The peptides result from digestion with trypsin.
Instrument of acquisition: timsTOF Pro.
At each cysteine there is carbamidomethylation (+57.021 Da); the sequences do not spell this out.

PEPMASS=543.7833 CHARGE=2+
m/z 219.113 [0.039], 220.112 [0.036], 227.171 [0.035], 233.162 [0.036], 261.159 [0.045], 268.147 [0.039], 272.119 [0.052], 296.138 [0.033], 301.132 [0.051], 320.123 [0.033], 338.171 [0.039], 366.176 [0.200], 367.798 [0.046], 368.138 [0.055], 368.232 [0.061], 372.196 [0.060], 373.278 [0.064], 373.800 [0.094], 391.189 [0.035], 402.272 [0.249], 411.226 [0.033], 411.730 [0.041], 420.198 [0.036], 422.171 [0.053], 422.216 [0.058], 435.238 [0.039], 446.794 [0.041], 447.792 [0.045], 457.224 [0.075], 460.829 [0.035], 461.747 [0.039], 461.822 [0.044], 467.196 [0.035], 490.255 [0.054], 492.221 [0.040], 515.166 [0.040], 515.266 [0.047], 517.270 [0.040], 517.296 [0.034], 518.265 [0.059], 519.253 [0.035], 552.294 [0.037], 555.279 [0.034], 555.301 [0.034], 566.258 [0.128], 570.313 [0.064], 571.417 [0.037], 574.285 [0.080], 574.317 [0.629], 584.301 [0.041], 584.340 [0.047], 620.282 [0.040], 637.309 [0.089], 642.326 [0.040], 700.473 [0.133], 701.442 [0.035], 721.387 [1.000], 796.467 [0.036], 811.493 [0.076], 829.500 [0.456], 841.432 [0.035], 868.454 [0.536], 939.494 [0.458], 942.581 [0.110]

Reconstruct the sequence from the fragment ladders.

Precursor neutral mass is 1085.552 Da (m/z 543.7833, charge state 2+).

y ions in order from the C-terminus, measured from water plus a proton (19.018):
y? 402.272: +383.254 = a gap that this step does not resolve
y? 517.296: +115.024 = D
y? 574.317: +57.021 = G
y? 721.387: +147.070 = F
y? 868.454: +147.067 = F
y? 939.494: +71.040 = A
Subtract the last y ion from the whole peptide (MH+): 147.07 = F

Reading the b ions from the N-terminus, with a proton (1.007) as the start:
b2 219.113: +218.106 = possibly A + F
b3 366.176: +147.063 = F

Combined: FAFFGD[gap 383.254]. These steps give only the mass of each gap.

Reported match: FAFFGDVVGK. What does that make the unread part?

383.254: VVGK, 383.253 by calculation
Total: 1085.555 Da calculated, 1085.552 Da from the precursor.

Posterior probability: 99%
Annotation: 219.113 -> b(2), 320.123 -> FGD internal, 366.176 -> b(3), 402.272 -> y(4), 517.296 -> y(5), 574.317 -> y(6), 721.387 -> y(7), 868.454 -> y(8), 939.494 -> y(9)